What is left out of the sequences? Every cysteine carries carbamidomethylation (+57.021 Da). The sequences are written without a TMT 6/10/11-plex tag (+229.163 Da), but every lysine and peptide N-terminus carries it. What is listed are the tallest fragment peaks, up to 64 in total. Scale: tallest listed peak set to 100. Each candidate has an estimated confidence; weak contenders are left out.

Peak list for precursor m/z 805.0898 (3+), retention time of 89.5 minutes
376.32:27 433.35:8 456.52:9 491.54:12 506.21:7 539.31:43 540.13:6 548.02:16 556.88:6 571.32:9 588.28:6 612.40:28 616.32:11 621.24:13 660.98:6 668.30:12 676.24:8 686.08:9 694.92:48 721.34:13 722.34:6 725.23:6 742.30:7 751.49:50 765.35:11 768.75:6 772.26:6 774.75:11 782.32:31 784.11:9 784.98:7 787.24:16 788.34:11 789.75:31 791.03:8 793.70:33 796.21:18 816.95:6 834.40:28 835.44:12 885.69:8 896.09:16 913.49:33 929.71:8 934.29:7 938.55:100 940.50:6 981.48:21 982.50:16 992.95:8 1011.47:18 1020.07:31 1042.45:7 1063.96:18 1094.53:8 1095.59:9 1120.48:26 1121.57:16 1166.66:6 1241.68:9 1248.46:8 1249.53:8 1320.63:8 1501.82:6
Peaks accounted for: 571.32 is y4-NH3, 588.28 is y4, 676.24 is b11^2, 721.34 is b5, 722.34 is b5+i, 834.40 is b6, 835.44 is b6+i, 913.49 is b14^2, 934.29 is y6, 981.48 is b7, 982.50 is b7+i, 1063.96 is y17^2 or b16^2, 1094.53 is b8, 1120.48 is y8, 1121.57 is y8+i, 1248.46 is y9
Best hit: GLTYGIFIAQGEQW[Dioxidation]YHLR 85%
Monoisotopic mass: 2412.2429 Da
Precursor error: +1.9 ppm
Share of listed intensity explained: 23%
Organism: Mus musculus

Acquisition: This one is from Mus musculus. Liver proteomes from male and female mice of 58 Collaborative Cross inbred strains were profiled to study genetic and sex regulation of protein abundance and map protein QTLs. Samples were multiplexed in twelve TMT11plex sets with a pooled reference channel, each fractionated before LC-MS/MS. The sample: material: liver; strain: Collaborative Cross inbred strains (mixed); mixed: 10 Collaborative Cross mice of both sexes plus pooled reference channel. The peptides result from digestion with trypsin. Mass spectrometer Orbitrap Fusion Lumos, fragmentation CID. Expect fragment mass errors of up to 0.5 m/z.